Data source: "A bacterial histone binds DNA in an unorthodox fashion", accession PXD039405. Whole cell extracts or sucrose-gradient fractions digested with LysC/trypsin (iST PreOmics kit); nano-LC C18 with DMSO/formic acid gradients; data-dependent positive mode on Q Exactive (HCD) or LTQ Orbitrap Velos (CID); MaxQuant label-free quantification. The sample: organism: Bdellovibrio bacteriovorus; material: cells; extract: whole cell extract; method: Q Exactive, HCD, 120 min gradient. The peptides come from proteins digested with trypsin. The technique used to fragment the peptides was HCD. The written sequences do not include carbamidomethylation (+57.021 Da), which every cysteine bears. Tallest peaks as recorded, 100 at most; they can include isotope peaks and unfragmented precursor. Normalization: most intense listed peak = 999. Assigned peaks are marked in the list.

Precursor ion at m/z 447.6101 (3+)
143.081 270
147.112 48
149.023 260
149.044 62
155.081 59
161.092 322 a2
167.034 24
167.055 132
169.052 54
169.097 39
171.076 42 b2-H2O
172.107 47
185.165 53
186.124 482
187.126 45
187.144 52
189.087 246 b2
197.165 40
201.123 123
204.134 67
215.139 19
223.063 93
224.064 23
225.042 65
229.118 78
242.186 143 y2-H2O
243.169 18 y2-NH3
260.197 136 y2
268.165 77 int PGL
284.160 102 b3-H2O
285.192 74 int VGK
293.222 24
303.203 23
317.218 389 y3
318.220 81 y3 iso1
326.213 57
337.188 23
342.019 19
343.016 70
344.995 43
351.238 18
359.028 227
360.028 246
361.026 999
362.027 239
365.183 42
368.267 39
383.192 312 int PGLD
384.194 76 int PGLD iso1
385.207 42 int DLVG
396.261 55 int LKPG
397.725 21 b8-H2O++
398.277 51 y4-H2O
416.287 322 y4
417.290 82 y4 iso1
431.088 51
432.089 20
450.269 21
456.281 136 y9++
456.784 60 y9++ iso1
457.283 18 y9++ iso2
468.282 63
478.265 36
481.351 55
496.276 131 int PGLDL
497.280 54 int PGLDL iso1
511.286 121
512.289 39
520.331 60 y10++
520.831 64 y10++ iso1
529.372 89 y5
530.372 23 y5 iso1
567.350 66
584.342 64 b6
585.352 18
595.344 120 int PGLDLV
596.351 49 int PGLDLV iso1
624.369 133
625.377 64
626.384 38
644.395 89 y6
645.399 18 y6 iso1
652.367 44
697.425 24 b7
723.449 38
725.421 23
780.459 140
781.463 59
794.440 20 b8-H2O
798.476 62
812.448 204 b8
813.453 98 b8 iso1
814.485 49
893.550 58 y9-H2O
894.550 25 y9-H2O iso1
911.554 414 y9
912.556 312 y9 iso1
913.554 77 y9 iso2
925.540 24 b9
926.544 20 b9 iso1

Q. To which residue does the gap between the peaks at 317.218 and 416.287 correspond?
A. gap=99.069; residue=valine (V); residue mass=99.068

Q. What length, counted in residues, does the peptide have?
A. Number of residues: 13.

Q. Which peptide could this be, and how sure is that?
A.
  STLKPGLDLVGKI | almost certain, 99%

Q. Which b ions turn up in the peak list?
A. b2, b6, b7, b8 and b9.